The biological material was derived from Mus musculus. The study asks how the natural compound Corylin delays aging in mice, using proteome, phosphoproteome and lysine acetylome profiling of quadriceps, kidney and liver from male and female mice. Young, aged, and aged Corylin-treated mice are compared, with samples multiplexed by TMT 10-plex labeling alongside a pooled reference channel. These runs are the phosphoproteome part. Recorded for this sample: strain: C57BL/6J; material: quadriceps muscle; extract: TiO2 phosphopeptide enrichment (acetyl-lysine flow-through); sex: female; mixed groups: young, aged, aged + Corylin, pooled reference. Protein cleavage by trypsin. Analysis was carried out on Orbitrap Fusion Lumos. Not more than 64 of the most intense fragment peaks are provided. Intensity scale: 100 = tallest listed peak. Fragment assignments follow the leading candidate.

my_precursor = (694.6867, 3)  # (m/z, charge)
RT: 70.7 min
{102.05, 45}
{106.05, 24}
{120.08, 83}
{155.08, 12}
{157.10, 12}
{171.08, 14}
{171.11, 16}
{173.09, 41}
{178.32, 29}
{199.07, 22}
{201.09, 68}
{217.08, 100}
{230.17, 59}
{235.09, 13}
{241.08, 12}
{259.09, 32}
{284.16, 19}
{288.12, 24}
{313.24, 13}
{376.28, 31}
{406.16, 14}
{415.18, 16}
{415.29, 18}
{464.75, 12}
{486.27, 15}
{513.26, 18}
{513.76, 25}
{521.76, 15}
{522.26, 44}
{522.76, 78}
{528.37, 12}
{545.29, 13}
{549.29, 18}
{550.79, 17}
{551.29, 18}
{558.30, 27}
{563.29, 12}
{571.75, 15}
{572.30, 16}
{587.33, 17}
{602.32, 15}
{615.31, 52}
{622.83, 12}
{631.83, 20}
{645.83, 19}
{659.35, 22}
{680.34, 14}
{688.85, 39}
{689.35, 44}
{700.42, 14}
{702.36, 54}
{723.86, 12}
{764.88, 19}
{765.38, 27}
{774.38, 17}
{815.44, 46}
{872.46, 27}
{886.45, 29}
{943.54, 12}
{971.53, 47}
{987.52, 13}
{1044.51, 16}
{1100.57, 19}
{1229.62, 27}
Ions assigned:
106.05 y1 +S
235.09 y2 +E
702.36 b5
815.44 b6 +I
872.46 b7 +G
971.53 b8 +V
486.27 b8++
1100.57 b9 +E
550.79 b9++
1229.62 b10 +E
615.31 b10++
688.85 b11++ +F
217.08 y2-H2O
288.12 y3-H2O
943.54 a8
406.16 internal EEF
415.18 internal GVEE
528.37 internal GK(+229.16)I
587.33 internal GDGK(+229.16)
102.05 E immonium
120.08 F immonium
230.17 intact tag
551.29 b9++ 13C
689.35 b11++ 13C
Best match: DGDGK(+229.16)IGVEEFSTLVAES (high)
Chemical formula: C87[13C]4H145N20[15N]O34 | Calculated monoisotopic mass: 2081.0367 Da | Precursor error: +0.7 ppm | Intensity explained: 48% | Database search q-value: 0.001 | From protein: Parvalbumin alpha (Pvalb, P32848) | Protein positions: 93-110 | Organism: Mus musculus | Stretches of unproven order: D1-K5, S12-A16